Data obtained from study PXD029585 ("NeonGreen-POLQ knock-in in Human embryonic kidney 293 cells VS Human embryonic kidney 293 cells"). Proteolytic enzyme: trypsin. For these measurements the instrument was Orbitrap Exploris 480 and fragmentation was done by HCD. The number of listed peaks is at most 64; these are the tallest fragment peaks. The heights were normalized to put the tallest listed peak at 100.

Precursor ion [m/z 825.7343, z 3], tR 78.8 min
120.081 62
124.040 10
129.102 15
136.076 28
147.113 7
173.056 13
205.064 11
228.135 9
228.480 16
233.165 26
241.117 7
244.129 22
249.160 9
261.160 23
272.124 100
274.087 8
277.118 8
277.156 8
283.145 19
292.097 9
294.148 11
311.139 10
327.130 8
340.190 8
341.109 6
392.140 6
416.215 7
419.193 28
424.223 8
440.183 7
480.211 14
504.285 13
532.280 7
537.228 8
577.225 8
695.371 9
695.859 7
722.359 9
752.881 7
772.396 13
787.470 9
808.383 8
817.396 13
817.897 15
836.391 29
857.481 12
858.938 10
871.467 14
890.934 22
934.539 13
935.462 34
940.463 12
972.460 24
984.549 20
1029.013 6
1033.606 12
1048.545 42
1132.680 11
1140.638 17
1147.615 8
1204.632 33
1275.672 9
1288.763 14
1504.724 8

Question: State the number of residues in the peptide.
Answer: Residues: 22.

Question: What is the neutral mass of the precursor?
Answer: 2474.181 Da [(m/z − 1.00728) × 3].

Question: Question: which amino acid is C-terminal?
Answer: Lysine, written K.

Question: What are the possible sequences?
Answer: DGVFLYFEDNAGVIVNNKGEM[+15.9949]K
Reliability: 0.99

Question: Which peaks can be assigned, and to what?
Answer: immonium F = 120.08, y1-H2O = 129.10, immonium Y = 136.08, y1 = 147.11, b2 = 173.06, internal AGV = 228.14, internal FL-CO = 233.17, a3 = 244.13, internal LY-CO = 249.16, internal FL = 261.16, b3 = 272.12, y2-NH3 = 277.12, internal LY = 277.16, internal YF-CO = 283.15, y2 = 294.15, internal YF = 311.14, y4-CH4SO = 416.22, b4 = 419.19, internal FLY = 424.22, internal YFE = 440.18, y4 = 480.21, a5 = 504.29, b5 = 532.28, y13 2+ = 695.37, y6 = 722.36, y14 2+ = 752.88, y7-CH4SO = 772.40, y15-H2O 2+ = 808.38, y15 2+ = 817.40, y15 2+ isotope = 817.90, y7 = 836.39, y8-CH4SO = 871.47, y16 2+ = 890.93, y8 = 935.46, y17-CH4SO 2+ = 940.46, y17 2+ = 972.46, y9-CH4SO = 984.55, y18 2+ = 1029.01, y9 = 1048.55, y11-CH4SO = 1140.64, y10 = 1147.62, y11 = 1204.63, y12 = 1275.67, y14 = 1504.72
Probable co-eluting peptide: GM[+15.9949]SLNLEPDNVGVVVFGNDKLIK, 3+, precursor 825.44. Ions: b2 = 205.06, b3 = 292.10, y7 = 787.47, y8 = 934.54, y9 = 1033.61, y10 = 1132.68, y12 = 1288.76